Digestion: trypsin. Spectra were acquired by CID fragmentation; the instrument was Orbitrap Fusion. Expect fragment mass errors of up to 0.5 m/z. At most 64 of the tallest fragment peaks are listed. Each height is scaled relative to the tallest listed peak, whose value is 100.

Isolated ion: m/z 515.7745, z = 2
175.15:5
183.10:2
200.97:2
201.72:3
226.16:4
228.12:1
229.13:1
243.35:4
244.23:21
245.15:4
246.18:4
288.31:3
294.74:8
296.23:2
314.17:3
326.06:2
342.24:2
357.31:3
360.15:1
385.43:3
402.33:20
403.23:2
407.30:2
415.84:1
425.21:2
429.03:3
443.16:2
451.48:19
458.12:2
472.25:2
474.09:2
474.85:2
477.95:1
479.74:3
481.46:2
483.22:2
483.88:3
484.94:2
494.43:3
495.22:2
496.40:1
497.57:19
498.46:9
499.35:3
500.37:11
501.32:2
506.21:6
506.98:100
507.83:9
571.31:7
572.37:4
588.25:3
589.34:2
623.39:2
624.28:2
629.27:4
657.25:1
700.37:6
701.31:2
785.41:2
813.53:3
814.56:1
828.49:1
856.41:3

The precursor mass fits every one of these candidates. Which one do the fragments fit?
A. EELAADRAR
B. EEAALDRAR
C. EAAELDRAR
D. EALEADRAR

The answer is D.

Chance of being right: 0.99
Assignments: y1+ at 175.15 | y3+ at 402.33 | y5+ at 588.25 | y5++ at 294.74 | y8++ at 451.48 | b3+ at 314.17 | b6+ at 629.27 | b8+ at 856.41 | y4-NH3+ at 500.37 | y5-NH3+ at 571.31 | y6-NH3+ at 700.37 | y7-NH3+ at 813.53 | b3-H2O+ at 296.23 | b4-H2O+ at 425.21 | p-H2O++ at 506.98 | y3+ isotope at 403.23 | y4-NH3+ isotope at 501.32 | y5-NH3+ isotope at 572.37 | y6-NH3+ isotope at 701.31 | y7-NH3+ isotope at 814.56